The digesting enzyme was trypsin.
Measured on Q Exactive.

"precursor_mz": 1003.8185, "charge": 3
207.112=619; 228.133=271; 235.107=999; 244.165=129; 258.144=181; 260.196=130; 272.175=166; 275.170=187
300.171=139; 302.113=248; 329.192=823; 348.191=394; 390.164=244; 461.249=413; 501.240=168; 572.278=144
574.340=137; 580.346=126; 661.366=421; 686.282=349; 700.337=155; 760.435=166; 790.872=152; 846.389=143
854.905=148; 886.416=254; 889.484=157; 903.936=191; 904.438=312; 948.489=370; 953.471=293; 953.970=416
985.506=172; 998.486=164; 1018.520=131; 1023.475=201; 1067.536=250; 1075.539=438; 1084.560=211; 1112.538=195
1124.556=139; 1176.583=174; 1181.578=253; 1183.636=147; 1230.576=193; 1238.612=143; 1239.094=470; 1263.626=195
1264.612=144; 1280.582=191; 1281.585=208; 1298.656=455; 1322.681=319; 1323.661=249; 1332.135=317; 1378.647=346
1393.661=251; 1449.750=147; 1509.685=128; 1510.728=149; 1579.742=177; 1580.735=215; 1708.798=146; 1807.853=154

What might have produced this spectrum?
AYLWDNNQVVVQWLEQHWQAGDGPR (0.99)

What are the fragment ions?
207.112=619 [a2]; 228.133=271 [?]; 235.107=999 [b2]; 244.165=129 [?]; 258.144=181 [?]; 260.196=130 [?]; 272.175=166 [y2]; 275.170=187 [?]
300.171=139 [?]; 302.113=248 [?]; 329.192=823 [y3]; 348.191=394 [b3]; 390.164=244 [?]; 461.249=413 [?]; 501.240=168 [y5]; 572.278=144 [y6]
574.340=137 [?]; 580.346=126 [?]; 661.366=421 [?]; 686.282=349 [?]; 700.337=155 [y7]; 760.435=166 [?]; 790.872=152 [?]; 846.389=143 [?]
854.905=148 [?]; 886.416=254 [y8]; 889.484=157 [?]; 903.936=191 [y15^2]; 904.438=312 [y15^2 isotope]; 948.489=370 [?]; 953.471=293 [y16^2]; 953.970=416 [y16^2 isotope]
985.506=172 [?]; 998.486=164 [?]; 1018.520=131 [?]; 1023.475=201 [y9]; 1067.536=250 [?]; 1075.539=438 [?]; 1084.560=211 [?]; 1112.538=195 [?]
1124.556=139 [?]; 1176.583=174 [?]; 1181.578=253 [?]; 1183.636=147 [?]; 1230.576=193 [?]; 1238.612=143 [?]; 1239.094=470 [?]; 1263.626=195 [?]
1264.612=144 [?]; 1280.582=191 [y11]; 1281.585=208 [y11 isotope]; 1298.656=455 [?]; 1322.681=319 [?]; 1323.661=249 [?]; 1332.135=317 [b22-H2O^2]; 1378.647=346 [?]
1393.661=251 [y12]; 1449.750=147 [?]; 1509.685=128 [?]; 1510.728=149 [?]; 1579.742=177 [y13]; 1580.735=215 [y13 isotope]; 1708.798=146 [?]; 1807.853=154 [?]
Probably co-isolated: LGVGTGISNGEVVDWM(+15.99)DSTGEEVSLWQK (3+), giving y2 275.170, y3 461.249, y5 661.366, y6 760.435, y7 889.484, y8 1018.520, y9 1075.539, b12 1084.560, y10 1176.583, b13 1183.636, y11 1263.626, b14 1298.656, y12 1378.647